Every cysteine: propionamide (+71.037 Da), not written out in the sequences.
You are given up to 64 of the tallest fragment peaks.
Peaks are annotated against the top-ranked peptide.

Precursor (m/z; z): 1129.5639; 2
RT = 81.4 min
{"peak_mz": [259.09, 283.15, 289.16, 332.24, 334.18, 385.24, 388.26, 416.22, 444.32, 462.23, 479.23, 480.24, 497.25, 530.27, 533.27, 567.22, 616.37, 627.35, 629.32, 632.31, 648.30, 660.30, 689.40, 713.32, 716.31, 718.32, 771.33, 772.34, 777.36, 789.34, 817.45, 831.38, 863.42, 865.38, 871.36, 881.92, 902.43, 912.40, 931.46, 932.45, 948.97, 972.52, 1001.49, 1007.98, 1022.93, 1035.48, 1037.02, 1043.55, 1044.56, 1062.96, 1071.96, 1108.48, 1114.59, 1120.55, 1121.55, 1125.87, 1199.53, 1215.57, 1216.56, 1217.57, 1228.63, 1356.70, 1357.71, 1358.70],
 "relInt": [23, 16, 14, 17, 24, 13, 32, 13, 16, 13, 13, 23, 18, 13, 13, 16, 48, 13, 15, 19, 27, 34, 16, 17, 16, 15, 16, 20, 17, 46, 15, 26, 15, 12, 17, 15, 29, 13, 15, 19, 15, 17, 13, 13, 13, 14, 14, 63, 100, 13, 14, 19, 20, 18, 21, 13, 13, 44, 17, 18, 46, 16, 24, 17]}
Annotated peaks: 444.32 -> y4, 689.40 -> y6 +AC, 817.45 -> y7 +Q, 1043.55 -> y9 +PE, 1114.59 -> y10 +A, 1228.63 -> y11 +N, 1356.70 -> y12 +Q, 334.18 -> b3 +SVF, 497.25 -> b4 +Y, 660.30 -> b5 +Y, 789.34 -> b6 +E, 902.43 -> b7 +I, 1215.57 -> b10 +QNA, 479.23 -> b4-H2O, 771.33 -> b6-H2O, 632.31 -> a5, 1120.55 -> prec-H2O++, 1357.71 -> y12 13C
Suggested sequence: SVFYYEIQNAPEQACLLAK [very high]
Molecular formula: C103H156N24O31S; Calculated mass: 2257.1089 Da; Share of listed intensity explained: 35%; Cleavages seen: 11 of 18; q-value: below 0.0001; Observed mass: 2257.113 Da; Specificity: one end was not made by the enzyme

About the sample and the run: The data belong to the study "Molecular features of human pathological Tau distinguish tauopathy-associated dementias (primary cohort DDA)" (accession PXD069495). The sample comes from Homo sapiens. The sample: material: cerebral cortex; clinical group: chronic traumatic encephalopathy; extract: sarkosyl-insoluble fraction. The protease here was trypsin. Which instrument? timsTOF Pro.